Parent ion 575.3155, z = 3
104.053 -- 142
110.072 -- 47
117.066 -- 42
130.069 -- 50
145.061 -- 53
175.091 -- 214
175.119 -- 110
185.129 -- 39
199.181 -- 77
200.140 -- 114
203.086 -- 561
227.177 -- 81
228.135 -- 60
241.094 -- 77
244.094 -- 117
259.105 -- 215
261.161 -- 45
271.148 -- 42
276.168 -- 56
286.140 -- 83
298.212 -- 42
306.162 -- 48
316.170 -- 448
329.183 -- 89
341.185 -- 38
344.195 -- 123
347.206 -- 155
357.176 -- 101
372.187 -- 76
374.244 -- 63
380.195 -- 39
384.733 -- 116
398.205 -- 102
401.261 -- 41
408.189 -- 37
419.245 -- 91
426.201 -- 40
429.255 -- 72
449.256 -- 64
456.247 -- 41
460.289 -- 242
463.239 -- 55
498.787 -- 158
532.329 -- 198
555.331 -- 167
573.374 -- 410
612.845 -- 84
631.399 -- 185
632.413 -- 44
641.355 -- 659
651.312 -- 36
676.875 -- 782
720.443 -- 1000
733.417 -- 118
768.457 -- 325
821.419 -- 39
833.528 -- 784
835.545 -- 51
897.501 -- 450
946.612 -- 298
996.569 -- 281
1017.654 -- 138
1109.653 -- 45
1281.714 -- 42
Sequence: GSNLAGDIVEHVLLMR (99%)
Mods: none | Molecular formula: C74H126N22O23S | Share of listed intensity explained: 51% | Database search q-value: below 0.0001 | Protein: Methyl-accepting chemotaxis protein (DVU_0591, Q72EI7) | Measured neutral mass: 1722.925 Da | Stretches of unproven order: G1-S2
Peak annotations:
m/z 175.12: y1
m/z 306.16: y2
m/z 419.25: y3
m/z 532.33: y4
m/z 631.40: y5
m/z 768.46: y6
m/z 384.73: y6^2
m/z 897.50: y7
m/z 449.26: y7^2
m/z 996.57: y8
m/z 498.79: y8^2
m/z 1109.65: y9
m/z 555.33: y9^2
m/z 612.85: y10^2
m/z 1281.71: y11
m/z 641.36: y11^2
m/z 676.88: y12^2
m/z 733.42: y13^2
m/z 145.06: b2
m/z 259.11: b3
m/z 372.19: b4
m/z 241.09: b3-H2O
m/z 426.20: b5-NH3
m/z 117.07: a2
m/z 344.20: a4
m/z 185.13: int(LA)
m/z 199.18: int(LL-CO)
m/z 200.14: int(NL-CO)
m/z 227.18: int(LL)
m/z 228.14: int(NL)
m/z 244.09: int(AGD)
m/z 286.14: int(GDI)
m/z 357.18: int(LAGD)
m/z 104.05: Imm-M
m/z 110.07: Imm-H
Probable second peptide in the scan: MAILFLLATR/2 at m/z 574.85, with b2 203.09, y2 276.17, b3 316.17, y3 347.21, b4 429.26, y4 460.29, y5 573.37, y6 720.44, y7 833.53, y8 946.61, y9 1017.65

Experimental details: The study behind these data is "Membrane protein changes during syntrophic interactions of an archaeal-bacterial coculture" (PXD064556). The study's record names Nitratidesulfovibrio vulgaris str. Hildenborough and Methanococcus maripaludis S2. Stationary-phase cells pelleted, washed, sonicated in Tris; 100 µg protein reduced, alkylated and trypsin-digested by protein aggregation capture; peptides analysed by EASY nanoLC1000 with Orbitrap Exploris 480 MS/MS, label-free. Recorded for this sample: material: whole cells; medium: CCMA medium, anaerobic, 37 °C; time: stationary phase. The digesting enzyme was trypsin. Instrument = Orbitrap Exploris 480; fragmentation = HCD.